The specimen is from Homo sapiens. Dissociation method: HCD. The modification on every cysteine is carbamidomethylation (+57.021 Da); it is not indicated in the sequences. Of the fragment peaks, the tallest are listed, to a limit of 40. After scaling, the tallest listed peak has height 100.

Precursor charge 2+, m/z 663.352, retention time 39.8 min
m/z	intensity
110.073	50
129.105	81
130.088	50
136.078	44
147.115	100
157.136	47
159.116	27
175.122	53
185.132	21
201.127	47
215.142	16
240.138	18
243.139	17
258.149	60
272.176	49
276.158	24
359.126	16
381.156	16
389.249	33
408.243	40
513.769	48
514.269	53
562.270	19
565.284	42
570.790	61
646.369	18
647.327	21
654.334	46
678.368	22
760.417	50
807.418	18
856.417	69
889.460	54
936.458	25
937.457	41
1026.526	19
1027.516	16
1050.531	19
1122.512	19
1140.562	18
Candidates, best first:
- WLHEKNELQ(+0.98)K | fairly confident
Elemental formula: C60H92N16O18
Neutral mass: 1324.689 Da
Order not fixed by the main ion series: W1-L2, K5-E7
Ion assignments: Imm-H 110.073, y1-NH3 130.088, y1 147.115, a2 272.176, y2 276.158, y8^2+ 513.769, y8^2+ 13C 514.269, parent-H2O^2+ 654.334, y6 760.417, y7 889.460, b7 937.457, y8 1026.526, b8 1050.531